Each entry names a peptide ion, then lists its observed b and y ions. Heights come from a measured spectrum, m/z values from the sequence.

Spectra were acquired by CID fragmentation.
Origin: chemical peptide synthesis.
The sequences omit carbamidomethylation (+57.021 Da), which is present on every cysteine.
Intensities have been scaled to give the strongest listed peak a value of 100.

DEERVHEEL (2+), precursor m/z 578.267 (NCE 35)
245.077/8 [b2]
261.145/3 [y2]
374.119/3 [b3]
383.678/12 [b6++]
390.187/7 [y3]
391.711/3 [y6++]
448.199/27 [b7++]
456.233/16 [y7++]
512.720/100 [b8++]
520.754/30 [y8++]
527.246/17 [y4]
530.221/13 [b4]
626.314/4 [y5]
629.289/17 [b5]
766.348/39 [b6]
782.416/6 [y6]
895.390/16 [b7]
911.458/5 [y7]
1024.433/2 [b8]

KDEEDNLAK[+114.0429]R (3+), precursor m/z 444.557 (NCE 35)
175.119/9 [y1]
187.090/3 [b3++]
209.132/1 [y2++]
244.129/16 [b2]
301.193/13 [y4++]
309.124/3 [b5++]
358.214/13 [y5++]
366.146/24 [b6++]
373.172/6 [b3]
415.728/24 [y6++]
417.257/51 [y2]
422.688/29 [b7++]
458.206/5 [b8++]
480.249/6 [y7++]
488.294/100 [y3]
502.214/14 [b4]
544.770/30 [y8++]
579.275/10 [b9++]
601.378/44 [y4]
602.284/22 [y9++]
617.241/11 [b5]
715.421/3 [y5]
731.284/47 [b6]
844.368/6 [b7]
915.405/2 [b8]

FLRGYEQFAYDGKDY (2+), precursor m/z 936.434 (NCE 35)
416.180/3 [y7++]
417.261/3 [b3]
425.203/2 [y3]
482.225/14 [y4]
556.780/1 [b9++]
597.251/8 [y5]
637.346/4 [b5]
638.311/2 [b10++]
760.315/11 [y6]
766.388/16 [b6]
788.383/6 [b13++]
806.357/3 [y13++]
831.352/9 [y7]
845.897/100 [b14++]
894.447/15 [b7]
978.420/6 [y8]
1041.515/20 [b8]
1106.479/3 [y9]
1112.552/34 [b9]
1235.521/2 [y10]
1275.616/30 [b10]
1390.643/41 [b11]
1447.664/10 [b12]
1455.606/2 [y12]

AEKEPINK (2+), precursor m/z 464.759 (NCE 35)
147.113/5 [y1]
201.087/14 [b2]
261.156/17 [y2]
329.182/10 [b3]
364.719/100 [y6++]
429.240/14 [y7++]
458.225/52 [b4]
471.293/36 [y4]
600.335/43 [y5]
668.361/12 [b6]
728.430/38 [y6]
782.404/7 [b7]

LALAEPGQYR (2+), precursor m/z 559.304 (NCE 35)
185.128/8 [b2]
298.213/11 [b3]
338.182/4 [y2]
369.250/10 [b4]
375.182/2 [y6++]
467.243/37 [y8++]
498.292/45 [b5]
502.762/3 [y9++]
523.262/2 [y4]
620.315/100 [y5]
749.358/36 [y6]
780.425/3 [b8]
820.395/27 [y7]
933.479/10 [y8]
943.488/1 [b9]